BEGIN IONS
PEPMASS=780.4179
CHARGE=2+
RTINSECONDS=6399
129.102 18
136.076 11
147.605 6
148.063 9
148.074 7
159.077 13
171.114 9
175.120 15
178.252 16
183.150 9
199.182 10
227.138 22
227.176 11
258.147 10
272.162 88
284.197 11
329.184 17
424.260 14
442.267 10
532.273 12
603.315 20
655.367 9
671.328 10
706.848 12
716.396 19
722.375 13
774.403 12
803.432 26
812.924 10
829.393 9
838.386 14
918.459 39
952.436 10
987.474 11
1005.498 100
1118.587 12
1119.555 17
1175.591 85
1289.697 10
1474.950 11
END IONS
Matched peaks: 129.10 y(1)-18, 159.08 b(2), 171.11 internal IG, 199.18 internal LI-28, 227.18 internal LI, 258.15 y(3)-17, 272.16 b(3), 284.20 internal LIG, 424.26 b(5)-18, 442.27 b(5), 532.27 y(5), 603.32 y(6), 716.40 y(7), 803.43 y(8), 918.46 y(9), 987.47 y(10)-18, 1005.50 y(10), 1118.59 y(11), 1175.59 y(12)
Leading candidate: SALIGLSN(+0.98)SLAQEGAK
Confidence in the match: confident, 99%
Mods: deamidation on N8 | Formula: C66H114N18O25 | Calculated mass: 1558.8203 Da | Share of listed intensity explained: 67% | Protein match: SCP2 domain-containing protein (dhs-28, Q21481) | Position in protein: 167-182 | Neutral mass: 1558.821 Da | Order not shown by the fragments: S1-A2, Q12-K16

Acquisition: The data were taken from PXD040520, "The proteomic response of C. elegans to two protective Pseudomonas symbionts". The sample was obtained from Caenorhabditis elegans. Experimental condition: material: whole body; genotype: wild type; treatment: Escherichia coli OP50 (control); time: 12 h post L4 (young adult); medium: peptone-free medium plates. The peptides result from digestion with trypsin. How were the spectra acquired? On Orbitrap Fusion Lumos, using HCD.